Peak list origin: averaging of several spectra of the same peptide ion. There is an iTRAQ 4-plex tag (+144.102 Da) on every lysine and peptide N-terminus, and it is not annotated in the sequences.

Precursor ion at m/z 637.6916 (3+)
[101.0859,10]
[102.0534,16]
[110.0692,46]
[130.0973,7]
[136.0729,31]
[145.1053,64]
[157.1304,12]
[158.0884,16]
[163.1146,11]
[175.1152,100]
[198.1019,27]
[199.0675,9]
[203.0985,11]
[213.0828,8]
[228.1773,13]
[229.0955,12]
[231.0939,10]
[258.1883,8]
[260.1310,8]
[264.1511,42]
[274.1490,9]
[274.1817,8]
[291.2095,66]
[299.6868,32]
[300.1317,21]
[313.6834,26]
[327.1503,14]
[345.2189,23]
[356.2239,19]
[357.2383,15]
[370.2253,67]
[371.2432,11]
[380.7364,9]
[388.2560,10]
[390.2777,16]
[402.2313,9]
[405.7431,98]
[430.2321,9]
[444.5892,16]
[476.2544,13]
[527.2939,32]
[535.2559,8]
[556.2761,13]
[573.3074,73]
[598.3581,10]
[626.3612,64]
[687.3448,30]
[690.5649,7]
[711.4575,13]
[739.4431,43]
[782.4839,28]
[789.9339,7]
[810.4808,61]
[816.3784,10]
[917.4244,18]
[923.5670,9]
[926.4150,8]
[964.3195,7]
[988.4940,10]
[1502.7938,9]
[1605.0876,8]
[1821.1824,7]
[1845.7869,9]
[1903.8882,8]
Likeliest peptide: RPEVIAIATENPMAVR
Reliability: 0.99
Molecular formula: C80[13C]3H143N24[15N]O24S; Calculated mass: 1910.0530 Da; Intensity explained: 65%; Protein match: Ribonuclease J (RNJ, Q84W56); Protein positions: 655-670; Protein's organism: Arabidopsis thaliana; Order not shown by the fragments: R1-E3
Assignments:
[101.0859,10] unknown
[102.0534,16] immonium E
[110.0692,46] unknown
[130.0973,7] unknown
[136.0729,31] unknown
[145.1053,64] tag ion
[157.1304,12] unknown
[158.0884,16] y1-17
[163.1146,11] unknown
[175.1152,100] y1
[198.1019,27] unknown
[199.0675,9] unknown
[203.0985,11] int. TE-28
[213.0828,8] int. TE-18
[228.1773,13] unknown
[229.0955,12] int. PM
[231.0939,10] int. TE
[258.1883,8] unknown
[260.1310,8] unknown
[264.1511,42] b3(2+)
[274.1490,9] unknown
[274.1817,8] y2
[291.2095,66] unknown
[299.6868,32] unknown
[300.1317,21] int. PMA
[313.6834,26] b4(2+)
[327.1503,14] unknown
[345.2189,23] y3
[356.2239,19] unknown
[357.2383,15] unknown
[370.2253,67] b5(2+)
[371.2432,11] unknown
[380.7364,9] unknown
[388.2560,10] unknown
[390.2777,16] unknown
[402.2313,9] unknown
[405.7431,98] b6(2+)
[430.2321,9] unknown
[444.5892,16] unknown
[476.2544,13] y4
[527.2939,32] b3
[535.2559,8] unknown
[556.2761,13] y5-17
[573.3074,73] y5
[598.3581,10] a4
[626.3612,64] b4
[687.3448,30] y6
[690.5649,7] unknown
[711.4575,13] a5
[739.4431,43] b5
[782.4839,28] a6
[789.9339,7] unknown
[810.4808,61] b6
[816.3784,10] y7
[917.4244,18] y8
[923.5670,9] b7
[926.4150,8] unknown
[964.3195,7] unknown
[988.4940,10] unknown
[1502.7938,9] unknown
[1605.0876,8] unknown
[1821.1824,7] unknown
[1845.7869,9] unknown
[1903.8882,8] unknown

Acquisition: Organism(s): Arabidopsis thaliana. Dissociation method: HCD.